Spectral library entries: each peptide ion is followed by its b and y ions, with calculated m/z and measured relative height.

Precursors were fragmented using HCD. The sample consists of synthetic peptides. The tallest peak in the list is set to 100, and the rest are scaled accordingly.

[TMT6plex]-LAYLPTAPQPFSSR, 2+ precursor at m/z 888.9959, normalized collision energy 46
175.119|18 "y1"
262.151|6 "y2"
343.254|78 "b1"
349.183|6 "y3"
414.291|100 "b2"
496.251|2 "y4"
577.355|46 "b3"
593.304|12 "y5"
690.439|20 "b4"
818.416|6 "y7"
888.539|2 "b6"
889.453|3 "y8"
990.500|1 "y9"
1087.553|6 "y10"

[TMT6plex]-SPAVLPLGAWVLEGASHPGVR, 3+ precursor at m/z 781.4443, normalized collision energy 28
175.119|6 "y1"
283.164|2 "y5 2+"
317.202|9 "b1"
331.209|4 "y3"
390.709|12 "y8 2+"
428.262|64 "y4"
455.230|10 "y9 2+"
485.292|5 "b3"
511.773|17 "y10 2+"
561.307|14 "y11 2+"
565.320|30 "y5"
584.361|26 "b4"
652.353|29 "y6"
654.346|13 "y12 2+"
689.865|4 "y13 2+"
697.445|100 "b5"
718.376|6 "y14 2+"
723.390|12 "y7"
780.411|59 "y8"
823.444|18 "y16 2+"
907.581|12 "b7"
909.454|53 "y9"
958.036|23 "b17 2+"
964.603|8 "b8"
1013.565|8 "y20 2+"
1022.538|68 "y10"
1035.640|68 "b9"
1084.607|6 "b20 2+"
1121.606|27 "y11"
1221.719|12 "b10"
1307.686|10 "y12"
1320.788|9 "b11"
1435.744|5 "y14"
1645.881|4 "y16"

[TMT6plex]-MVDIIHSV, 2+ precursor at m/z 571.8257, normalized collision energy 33
205.118|7 "y2"
342.177|36 "y3"
361.211|4 "b1"
455.261|2 "y4"
460.279|3 "b2"
469.770|40 "b6 2+"
513.286|26 "b7 2+"
568.345|2 "y5"
575.306|50 "b3"
688.390|66 "b4"
801.474|100 "b5"
938.533|1 "b6"

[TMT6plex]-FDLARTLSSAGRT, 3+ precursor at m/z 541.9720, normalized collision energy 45
120.066|8 "y1"
276.167|2 "y2"
333.188|4 "y3"
377.239|14 "b1"
404.225|7 "y4"
416.748|10 "b5 2+"
467.271|4 "b6 2+"
474.765|1 "y9 2+"
491.257|17 "y5"
492.266|100 "b2"
523.813|2 "b7 2+"
566.825|15 "y11 2+"
567.329|12 "b8 2+"
578.289|26 "y6"
605.350|36 "b3"
610.845|9 "b9 2+"
624.339|2 "y12 2+"
646.364|4 "b10 2+"
674.875|8 "b11 2+"
676.387|17 "b4"
691.373|25 "y7"
792.421|10 "y8"

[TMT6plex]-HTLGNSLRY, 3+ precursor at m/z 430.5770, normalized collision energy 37
182.081|19 "y1"
184.118|29 "b1 2+"
234.642|15 "b2 2+"
319.695|4 "b4 2+"
338.182|13 "y2"
367.229|100 "b1"
451.266|17 "y3"
468.277|50 "b2"
538.298|20 "y4"
638.382|4 "b4"
652.341|23 "y5"
709.363|89 "y6"
822.447|9 "y7"

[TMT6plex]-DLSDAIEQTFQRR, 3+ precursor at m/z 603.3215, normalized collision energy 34
166.114|1 "y2 2+"
175.119|30 "y1"
303.677|3 "y4 2+"
331.220|1 "y2"
345.197|13 "b1"
354.201|3 "y5 2+"
418.230|47 "y6 2+"
458.281|6 "b2"
459.279|2 "y3"
482.752|6 "y7 2+"
539.294|3 "y8 2+"
545.313|4 "b3"
574.812|100 "y9 2+"
606.347|3 "y4"
632.326|3 "y10 2+"
660.340|63 "b4"
675.842|4 "y11 2+"
707.395|2 "y5"
731.377|52 "b5"
732.384|35 "y12 2+"
817.423|16 "b12 2+"
835.453|2 "y6"
844.461|16 "b6"
964.496|2 "y7"
973.504|11 "b7"

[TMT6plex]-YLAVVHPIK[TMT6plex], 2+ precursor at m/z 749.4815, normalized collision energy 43
376.276|55 "y1"
393.234|48 "b1"
456.779|2 "b6 2+"
489.360|16 "y2"
506.318|46 "b2"
577.355|86 "b3"
586.413|100 "y3"
676.423|72 "b4"
723.471|11 "y4"
775.492|36 "b5"
822.540|4 "y5"
912.550|7 "b6"
921.608|2 "y6"
992.645|2 "y7"
1105.729|1 "y8"

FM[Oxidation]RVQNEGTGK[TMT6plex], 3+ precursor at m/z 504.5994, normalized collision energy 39
217.152|1 "y2 2+"
267.676|3 "y3 2+"
275.644|2 "b4 2+"
339.673|6 "b5 2+"
376.276|26 "y1"
396.695|6 "b6 2+"
433.297|100 "y2"
451.212|10 "b3"
461.216|3 "b7 2+"
489.727|2 "b8 2+"
534.345|30 "y3"
550.281|9 "b4"
591.366|54 "y4"
609.344|6 "y9 2+"
678.339|14 "b5"
682.861|2 "y10 2+"
720.409|6 "y5"
792.382|10 "b6"
834.452|3 "y6"
921.425|2 "b7"
978.446|2 "b8"

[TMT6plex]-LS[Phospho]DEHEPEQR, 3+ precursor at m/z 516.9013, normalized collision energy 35
175.119|9 "y1"
265.140|8 "y4 2+"
303.178|22 "y2"
343.254|2 "b1"
398.191|10 "y6 2+"
446.194|8 "b5 2+"
462.712|11 "y7 2+"
510.253|2 "b2"
510.715|5 "b6 2+"
529.273|100 "y4"
625.280|7 "b3"
658.315|23 "y5"
754.322|6 "b4"
795.374|2 "y6"

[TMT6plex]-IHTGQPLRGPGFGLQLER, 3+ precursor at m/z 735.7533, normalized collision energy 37
175.119|100 "y1"
240.660|2 "b2 2+"
291.184|3 "b3 2+"
304.162|3 "y2"
319.695|4 "b4 2+"
343.254|60 "b1"
383.724|31 "b5 2+"
417.246|5 "y3"
432.250|4 "b6 2+"
480.313|30 "b2"
545.304|7 "y4"
566.843|16 "b8 2+"
581.361|12 "b3"
595.354|6 "b9 2+"
638.382|13 "b4"
658.388|6 "y5"
672.391|9 "b11 2+"
715.410|21 "y6"
720.410|16 "y13 2+"
745.925|7 "b12 2+"
766.441|41 "b5"
774.436|35 "b13 2+"
812.950|25 "y15 2+"
830.978|26 "b14 2+"
862.478|9 "y7"
863.494|46 "b6"
895.007|32 "b15 2+"
919.500|11 "y8"
932.003|67 "y17 2+"
951.549|9 "b16 2+"
976.578|6 "b7"
1016.070|34 "b17 2+"
1016.552|59 "y9"
1073.574|58 "y10"

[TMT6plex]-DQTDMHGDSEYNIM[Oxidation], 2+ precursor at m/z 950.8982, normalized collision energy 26
166.053|5 "y1"
279.137|9 "y2"
345.197|5 "b1"
393.180|7 "y3"
556.244|6 "y4"
565.243|4 "b8 2+"
574.303|2 "b3"
608.759|2 "b9 2+"
673.280|16 "b10 2+"
689.330|14 "b4"
754.812|22 "b11 2+"
811.833|100 "b12 2+"
820.371|8 "b5"
868.375|84 "b13 2+"
944.367|3 "y8"
957.430|15 "b6"
1014.451|1 "b7"
1081.426|2 "y9"
1129.478|4 "b8"
1212.466|3 "y10"
1216.510|1 "b9"
1345.553|5 "b10"
1508.616|2 "b11"

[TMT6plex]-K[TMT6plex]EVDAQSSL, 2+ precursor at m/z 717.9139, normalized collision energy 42
132.102|5 "y1"
219.134|8 "y2"
465.787|100 "b4 2+"
501.305|18 "b5 2+"
565.335|28 "b6 2+"
587.428|4 "b1"
608.851|7 "b7 2+"
652.367|1 "b8 2+"
716.471|4 "b2"
815.539|1 "b3"
930.566|11 "b4"
1001.603|4 "b5"
1129.662|2 "b6"